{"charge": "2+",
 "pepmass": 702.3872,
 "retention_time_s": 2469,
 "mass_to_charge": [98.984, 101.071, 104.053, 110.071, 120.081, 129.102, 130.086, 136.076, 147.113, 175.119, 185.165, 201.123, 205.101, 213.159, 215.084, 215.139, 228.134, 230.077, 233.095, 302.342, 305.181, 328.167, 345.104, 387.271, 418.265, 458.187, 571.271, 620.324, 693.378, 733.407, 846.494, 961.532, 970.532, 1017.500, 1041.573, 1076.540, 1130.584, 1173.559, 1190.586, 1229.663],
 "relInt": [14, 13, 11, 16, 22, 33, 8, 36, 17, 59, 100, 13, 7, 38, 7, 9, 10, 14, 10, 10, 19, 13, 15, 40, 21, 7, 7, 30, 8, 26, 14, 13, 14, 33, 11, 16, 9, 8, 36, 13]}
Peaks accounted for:
175.119	y1
387.271	y3
233.095	b2
1017.500	b9
1130.584	b10
1229.663	b11
970.532	y8-NH3
1041.573	y9-NH3
215.084	b2-H2O
328.167	b3-H2O
205.101	a2
693.378	p-H2O++
104.053	Imm-M
Best candidate: MTLASLREDLVR
Probability: 90%
Competing matches: none
Modifications: none; Chemical formula: C59H106N18O19S; Mass error: -0.3 ppm; Intensity explained: 29%; Backbone bonds with an ion: 4 of 11; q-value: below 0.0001; Residues the ladder does not order: M1-T2, L3-D9
Another precursor seems to contribute: VLNDDLLSDIGTK, 2+, precursor 701.87. Ions: y1 147.113, b2 213.159, y3 305.181, y4 418.265, y6 620.324, y7 733.407, y8 846.494, y10 1076.540, y11 1190.586

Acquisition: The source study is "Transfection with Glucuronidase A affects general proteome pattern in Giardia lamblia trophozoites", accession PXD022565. Origin (species): Giardia duodenalis assemblage B. Recorded for this sample: strain: WBC6; material: trophozoites; genotype: wild type (untransfected); medium: modified TYI-S-33. Proteolysis: trypsin. The instrument in this experiment was Q Exactive HF; ions were fragmented by HCD.